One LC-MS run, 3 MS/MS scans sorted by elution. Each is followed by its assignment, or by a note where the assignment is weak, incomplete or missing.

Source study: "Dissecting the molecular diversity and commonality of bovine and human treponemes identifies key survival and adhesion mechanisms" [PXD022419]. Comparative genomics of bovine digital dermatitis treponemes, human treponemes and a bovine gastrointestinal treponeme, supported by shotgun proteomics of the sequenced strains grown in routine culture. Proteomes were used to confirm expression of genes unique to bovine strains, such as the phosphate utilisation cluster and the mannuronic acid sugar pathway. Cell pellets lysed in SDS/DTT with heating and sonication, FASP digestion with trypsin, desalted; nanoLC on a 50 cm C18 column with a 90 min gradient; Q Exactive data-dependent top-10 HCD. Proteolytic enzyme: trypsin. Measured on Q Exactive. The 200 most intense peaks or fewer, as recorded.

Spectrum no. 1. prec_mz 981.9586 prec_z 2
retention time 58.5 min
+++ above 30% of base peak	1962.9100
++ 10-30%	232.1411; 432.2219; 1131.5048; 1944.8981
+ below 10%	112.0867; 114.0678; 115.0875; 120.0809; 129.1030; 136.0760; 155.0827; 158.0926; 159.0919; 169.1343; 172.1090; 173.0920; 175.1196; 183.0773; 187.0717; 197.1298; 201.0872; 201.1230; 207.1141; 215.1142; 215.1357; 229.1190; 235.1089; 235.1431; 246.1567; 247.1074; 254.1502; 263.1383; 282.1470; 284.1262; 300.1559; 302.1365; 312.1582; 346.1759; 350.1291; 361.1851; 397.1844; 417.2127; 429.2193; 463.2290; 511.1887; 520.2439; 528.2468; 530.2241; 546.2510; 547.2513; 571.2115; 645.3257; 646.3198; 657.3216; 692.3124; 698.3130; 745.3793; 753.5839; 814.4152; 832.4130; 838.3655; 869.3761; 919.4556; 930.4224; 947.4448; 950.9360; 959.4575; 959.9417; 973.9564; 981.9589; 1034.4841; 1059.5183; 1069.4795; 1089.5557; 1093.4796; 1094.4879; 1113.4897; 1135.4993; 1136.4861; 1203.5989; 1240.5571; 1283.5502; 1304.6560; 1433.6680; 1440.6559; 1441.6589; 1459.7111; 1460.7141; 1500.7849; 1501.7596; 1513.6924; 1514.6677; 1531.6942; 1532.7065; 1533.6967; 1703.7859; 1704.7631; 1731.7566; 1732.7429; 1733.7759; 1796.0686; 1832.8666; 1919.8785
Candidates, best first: no confident match

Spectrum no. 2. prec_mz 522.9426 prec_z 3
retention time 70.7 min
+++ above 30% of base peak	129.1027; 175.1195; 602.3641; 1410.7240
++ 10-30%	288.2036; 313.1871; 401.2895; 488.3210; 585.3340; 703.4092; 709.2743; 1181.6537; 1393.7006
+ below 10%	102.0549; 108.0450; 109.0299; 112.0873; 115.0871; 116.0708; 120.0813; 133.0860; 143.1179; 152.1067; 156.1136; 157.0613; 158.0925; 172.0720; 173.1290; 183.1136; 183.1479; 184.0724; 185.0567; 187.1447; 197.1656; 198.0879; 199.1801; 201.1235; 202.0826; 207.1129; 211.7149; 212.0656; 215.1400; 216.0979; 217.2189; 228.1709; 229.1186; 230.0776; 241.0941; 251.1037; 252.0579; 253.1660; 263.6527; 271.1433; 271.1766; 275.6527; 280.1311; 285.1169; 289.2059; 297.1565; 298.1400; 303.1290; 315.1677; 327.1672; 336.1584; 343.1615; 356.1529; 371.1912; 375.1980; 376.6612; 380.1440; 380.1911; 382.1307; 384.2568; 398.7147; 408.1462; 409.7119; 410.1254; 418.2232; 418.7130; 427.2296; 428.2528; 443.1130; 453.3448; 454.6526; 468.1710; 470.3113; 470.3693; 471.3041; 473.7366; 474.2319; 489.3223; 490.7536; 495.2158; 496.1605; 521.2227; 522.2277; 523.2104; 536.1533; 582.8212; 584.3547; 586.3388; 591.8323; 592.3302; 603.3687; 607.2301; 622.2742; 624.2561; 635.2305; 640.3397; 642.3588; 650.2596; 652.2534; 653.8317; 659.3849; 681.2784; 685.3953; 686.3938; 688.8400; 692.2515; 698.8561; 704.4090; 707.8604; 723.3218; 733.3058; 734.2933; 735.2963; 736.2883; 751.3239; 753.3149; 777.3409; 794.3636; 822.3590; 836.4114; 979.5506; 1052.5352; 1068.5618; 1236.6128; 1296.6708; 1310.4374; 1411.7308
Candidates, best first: {"GVNDLETLTNSLLR plus a sodium ion in place of a proton (+21.982 Da), site not determined": 0.90}
Peak labels:
mz,ion
175.1195,y1
288.2036,y2
401.2895,y3
488.3210,y4
602.3641,y5
703.4092,y6
1068.5618,y9
1181.6537,y10
1296.6708,y11
1410.7240,y12
271.1433,b3
751.3239,b7
158.0925,y1-NH3
271.1766,y2-NH3
384.2568,y3-NH3
470.3113,y4-H2O
584.3547,y5-H2O
585.3340,y5-NH3
685.3953,y6-H2O
582.8212,y10-NH3++
1393.7006,y12-NH3
734.2933,b7-NH3
129.1027,a2
173.1290,int. SL-CO
183.1136,int. SL-H2O
184.0724,int. NS-H2O
187.1447,int. TL-CO
198.0879,int. TN-H2O
201.1235,int. SL
202.0826,int. NS
215.1400,int. TL
216.0979,int. TN
229.1186,int. DL
230.0776,int. ND
297.1565,int. NSL-H2O
303.1290,int. TNS
315.1677,int. NSL
343.1615,int. NDL
380.1440,int. DLE[Cation:Na]
428.2528,int. NSLL
112.0873,Imm-R-NH3
289.2059,y2 isotope
489.3223,y4 isotope
586.3388,y5-NH3 isotope
603.3687,y5 isotope
704.4090,y6 isotope
735.2963,b7-NH3 isotope
1411.7308,y12 isotope

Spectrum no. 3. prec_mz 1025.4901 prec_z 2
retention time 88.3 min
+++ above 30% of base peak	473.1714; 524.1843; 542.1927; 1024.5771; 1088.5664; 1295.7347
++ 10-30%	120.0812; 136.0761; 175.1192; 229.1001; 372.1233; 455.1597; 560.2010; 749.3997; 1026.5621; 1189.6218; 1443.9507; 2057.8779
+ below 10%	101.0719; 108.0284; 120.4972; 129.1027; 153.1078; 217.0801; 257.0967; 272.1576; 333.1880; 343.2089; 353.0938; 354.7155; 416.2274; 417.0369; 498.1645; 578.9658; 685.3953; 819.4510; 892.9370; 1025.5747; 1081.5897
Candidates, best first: {"C[Pyro-carbamidomethyl]IDTSMGLTPLEGLVM[Oxidation]GTR": 0.75}
Peak labels:
mz,ion
175.1192,y1
333.1880,y3
749.3997,y7
1088.5664,y10
1189.6218,y11
257.0967,b2
372.1233,b3
473.1714,b4
560.2010,b5
416.2274,y4-CH4SO
685.3953,y7-CH4SO
1024.5771,y10-CH4SO
1295.7347,y13-CH4SO
455.1597,b4-H2O
542.1927,b5-H2O
229.1001,a2
217.0801,int. DT
1025.5747,y10-CH4SO isotope